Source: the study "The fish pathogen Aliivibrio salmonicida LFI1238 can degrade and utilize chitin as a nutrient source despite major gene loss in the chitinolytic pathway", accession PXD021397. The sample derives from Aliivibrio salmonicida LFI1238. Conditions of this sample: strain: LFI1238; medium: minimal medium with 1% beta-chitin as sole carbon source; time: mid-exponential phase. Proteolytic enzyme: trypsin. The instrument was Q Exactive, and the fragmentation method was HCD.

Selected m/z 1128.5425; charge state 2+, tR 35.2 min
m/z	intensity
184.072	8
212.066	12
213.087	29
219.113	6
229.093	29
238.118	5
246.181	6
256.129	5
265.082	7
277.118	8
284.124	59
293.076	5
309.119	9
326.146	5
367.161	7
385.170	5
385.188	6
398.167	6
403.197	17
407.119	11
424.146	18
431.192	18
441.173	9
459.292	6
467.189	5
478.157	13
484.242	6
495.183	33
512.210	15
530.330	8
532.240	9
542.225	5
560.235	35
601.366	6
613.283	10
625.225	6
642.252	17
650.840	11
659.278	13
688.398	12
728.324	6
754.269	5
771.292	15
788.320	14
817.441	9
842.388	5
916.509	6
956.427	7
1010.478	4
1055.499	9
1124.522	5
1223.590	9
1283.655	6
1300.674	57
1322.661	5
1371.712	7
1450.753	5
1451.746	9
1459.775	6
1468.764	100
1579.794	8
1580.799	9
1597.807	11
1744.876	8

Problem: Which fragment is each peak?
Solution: y2 at 246.181, y4 at 459.292, y5 at 530.330, y6 at 601.366, y7 at 688.398, y8 at 817.441, y9 at 916.509, y13 at 1300.674, y13++ at 650.840, y14 at 1371.712, y15 at 1468.764, y16 at 1597.807, y17 at 1744.876, b2 at 229.093, b3 at 326.146, b4 at 441.173, b5 at 512.210, b6 at 659.278, b7 at 788.320, y13-NH3 at 1283.655, y15-H2O at 1450.753, y15-NH3 at 1451.746, y16-H2O at 1579.794, b2-NH3 at 212.066, b3-NH3 at 309.119, b4-NH3 at 424.146, b5-NH3 at 495.183, b6-NH3 at 642.252, b7-NH3 at 771.292, int(PD) at 213.087, int(AF) at 219.113, int(PGT-H2O) at 238.118, int(PGT) at 256.129, int(FE) at 277.118, int(PDA) at 284.124, int(PGTE) at 385.170, int(NPDA) at 398.167, int(PDAF) at 431.192, int(PGTEV) at 484.242, int(PDAFE) at 560.235, int(PGTEVE) at 613.283, y16-H2O isotope at 1580.799

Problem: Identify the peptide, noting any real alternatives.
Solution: NNPDAFEPAPGTEVESAANVVK
Confidence: 0.99